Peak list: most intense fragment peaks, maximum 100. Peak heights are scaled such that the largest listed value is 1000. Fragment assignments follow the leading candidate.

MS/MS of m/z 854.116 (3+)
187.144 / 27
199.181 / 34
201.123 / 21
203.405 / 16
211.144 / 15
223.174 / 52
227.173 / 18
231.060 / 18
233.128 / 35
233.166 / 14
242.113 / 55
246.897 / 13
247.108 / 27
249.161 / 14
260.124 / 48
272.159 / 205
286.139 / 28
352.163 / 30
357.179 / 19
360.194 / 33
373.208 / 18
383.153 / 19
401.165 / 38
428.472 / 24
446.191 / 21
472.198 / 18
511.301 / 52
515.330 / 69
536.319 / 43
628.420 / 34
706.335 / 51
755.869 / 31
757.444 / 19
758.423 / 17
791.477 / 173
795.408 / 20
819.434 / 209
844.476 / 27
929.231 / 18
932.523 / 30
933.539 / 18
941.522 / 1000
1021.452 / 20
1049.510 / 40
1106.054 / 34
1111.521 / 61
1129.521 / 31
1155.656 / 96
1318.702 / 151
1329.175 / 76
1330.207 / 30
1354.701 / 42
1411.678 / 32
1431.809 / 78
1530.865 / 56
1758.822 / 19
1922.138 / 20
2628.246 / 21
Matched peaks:
m/z 511.301: y5
m/z 757.444: y7
m/z 844.476: y8
m/z 941.522: y9
m/z 1155.656: y11
m/z 1318.702: y12
m/z 1431.809: y13
m/z 1530.865: y14
m/z 286.139: b3
m/z 401.165: b4
m/z 472.198: b5
m/z 1129.521: b11
m/z 383.153: b4-H2O
m/z 1111.521: b11-H2O
m/z 211.144: internal IP
m/z 231.060: internal DD
m/z 357.179: internal NEI
m/z 446.191: internal TTNE
First choice: GLDDATTNEIVIYTIPSFVGHGIK, strong, 90%
Modified residues: none
Formula: C116H182N28O37
Monoisotopic mass: 2559.3221 Da
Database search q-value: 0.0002
Organism: Nitrososphaera viennensis
Precursor neutral mass: 2559.326 Da
Order taken from the database: G1-D3, T6-I10, T14-I15, F18-V19, G20-K24

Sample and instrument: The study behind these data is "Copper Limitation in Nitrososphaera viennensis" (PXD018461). The sample was obtained from Nitrososphaera viennensis EN76. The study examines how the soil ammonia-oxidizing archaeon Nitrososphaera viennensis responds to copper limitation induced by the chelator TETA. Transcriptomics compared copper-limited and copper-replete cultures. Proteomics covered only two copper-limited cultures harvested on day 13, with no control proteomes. Recorded for this sample: strain: EN76; material: cells; treatment: copper limitation (TETA chelator); time: 13 days; extract: TRIzol protein extract. The sample was digested using trypsin. MS instrument: Q Exactive Plus. Fragment peaks have been charge-reduced to 1+ wherever their charge could be determined.